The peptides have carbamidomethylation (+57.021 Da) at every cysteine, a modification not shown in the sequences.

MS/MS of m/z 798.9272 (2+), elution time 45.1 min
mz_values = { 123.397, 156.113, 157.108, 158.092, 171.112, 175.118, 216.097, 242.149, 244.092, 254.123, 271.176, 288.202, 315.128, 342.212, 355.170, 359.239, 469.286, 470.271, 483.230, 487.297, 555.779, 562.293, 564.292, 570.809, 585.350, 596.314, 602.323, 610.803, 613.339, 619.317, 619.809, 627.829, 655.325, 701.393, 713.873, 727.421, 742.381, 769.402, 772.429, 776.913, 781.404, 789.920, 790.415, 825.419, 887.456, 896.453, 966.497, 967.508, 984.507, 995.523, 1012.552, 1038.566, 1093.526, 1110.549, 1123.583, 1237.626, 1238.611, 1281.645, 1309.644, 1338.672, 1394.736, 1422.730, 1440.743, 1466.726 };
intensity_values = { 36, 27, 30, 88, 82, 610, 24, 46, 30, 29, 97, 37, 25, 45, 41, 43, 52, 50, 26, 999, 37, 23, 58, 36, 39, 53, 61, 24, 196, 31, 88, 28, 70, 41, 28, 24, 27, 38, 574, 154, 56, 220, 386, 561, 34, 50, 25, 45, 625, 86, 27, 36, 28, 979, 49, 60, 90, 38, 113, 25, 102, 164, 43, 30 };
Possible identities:
  IGATNRPDAVDQALR [0.99]
PTMs: none
Error: +1.2 ppm
Bonds covered: 14 of 14
Termini: one end was not made by the enzyme
Residues the ladder does not order: none
Annotated peaks: 175.118 -> y1 | 288.202 -> y2 | 359.239 -> y3 | 487.297 -> y4 | 602.323 -> y5 | 701.393 -> y6 | 772.429 -> y7 | 887.456 -> y8 | 984.507 -> y9 | 570.809 -> y10²⁺ | 627.829 -> y11²⁺ | 713.873 -> y13²⁺ | 742.381 -> y14²⁺ | 171.112 -> b2 | 242.149 -> b3 | 613.339 -> b6 | 825.419 -> b8 | 896.453 -> b9 | 995.523 -> b10 | 1110.549 -> b11 | 555.779 -> b11²⁺ | 1238.611 -> b12 | 619.809 -> b12²⁺ | 1309.644 -> b13 | 655.325 -> b13²⁺ | 1422.730 -> b14 | 157.108 -> y1-H2O | 158.092 -> y1-NH3 | 271.176 -> y2-NH3 | 342.212 -> y3-NH3 | 469.286 -> y4-H2O | 470.271 -> y4-NH3 | 966.497 -> y9-H2O | 1123.583 -> y10-NH3 | 562.293 -> y10-NH3²⁺ | 1237.626 -> y11-NH3 | 619.317 -> y11-NH3²⁺ | 1338.672 -> y12-NH3 | 1466.726 -> y14-NH3 | 596.314 -> b6-NH3 | 1093.526 -> b11-NH3 | 610.803 -> b12-H2O²⁺ | 1281.645 -> a13 | 1394.736 -> a14 | 789.920 -> parent-H2O²⁺ | 790.415 -> parent-NH3²⁺ | 216.097 -> internal-TN | 244.092 -> internal-DQ | 315.128 -> internal-DQA | 483.230 -> internal-NRPD

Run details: Experimental condition: organism: Metallosphaera javensis; material: whole cells; treatment: none (host monoculture). Cleaved with trypsin. The fragmentation method was HCD, and the measurements were made on Orbitrap Exploris 480.